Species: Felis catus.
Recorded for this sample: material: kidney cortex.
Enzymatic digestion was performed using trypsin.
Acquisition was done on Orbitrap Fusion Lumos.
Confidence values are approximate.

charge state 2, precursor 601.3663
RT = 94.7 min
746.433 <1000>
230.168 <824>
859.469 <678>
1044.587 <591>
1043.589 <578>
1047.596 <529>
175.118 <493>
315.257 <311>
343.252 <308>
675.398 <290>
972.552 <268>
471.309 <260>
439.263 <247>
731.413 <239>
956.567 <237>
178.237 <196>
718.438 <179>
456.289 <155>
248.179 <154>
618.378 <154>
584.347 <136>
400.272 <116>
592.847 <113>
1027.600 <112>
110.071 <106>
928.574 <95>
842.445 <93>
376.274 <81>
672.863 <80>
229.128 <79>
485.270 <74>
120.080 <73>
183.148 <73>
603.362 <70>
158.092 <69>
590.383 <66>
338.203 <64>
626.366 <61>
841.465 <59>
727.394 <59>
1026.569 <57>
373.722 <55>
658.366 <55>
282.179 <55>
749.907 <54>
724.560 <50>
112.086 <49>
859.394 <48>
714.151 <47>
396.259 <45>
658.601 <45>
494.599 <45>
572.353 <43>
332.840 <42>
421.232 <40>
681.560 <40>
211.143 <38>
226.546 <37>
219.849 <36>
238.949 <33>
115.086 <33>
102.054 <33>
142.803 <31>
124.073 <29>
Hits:
1. (+229.16)-IQFGAPLAR - confident
Calculated mass: 1200.7182 Da
Precursor error: -0.1 ppm
Intensity explained: 62%
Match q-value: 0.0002
Source protein: Glutaryl-CoA dehydrogenase, mitochondrial (GCDH, A0ABI8ARR6)
Location: 320-328
Taxon: Felis catus
Residues the ladder does not order: P6-L7
Assignments:
112.09 imm. R-NH3
120.08 imm. F
158.09 y1-NH3
175.12 y1
183.15 internal-PL-CO
211.14 internal-PL
229.13 y2-NH3
230.17 cleaved tag
282.18 internal-APL
315.26 a1
343.25 b1
439.26 y4-NH3
456.29 y4
471.31 b2
584.35 y6
590.38 a3
592.85 prec-NH3^2+
618.38 b3
658.37 b4-NH3
675.40 b4
718.44 a5
731.41 y7
746.43 b5
842.45 y8-NH3
859.47 y8
928.57 a7
956.57 b7
1027.60 b8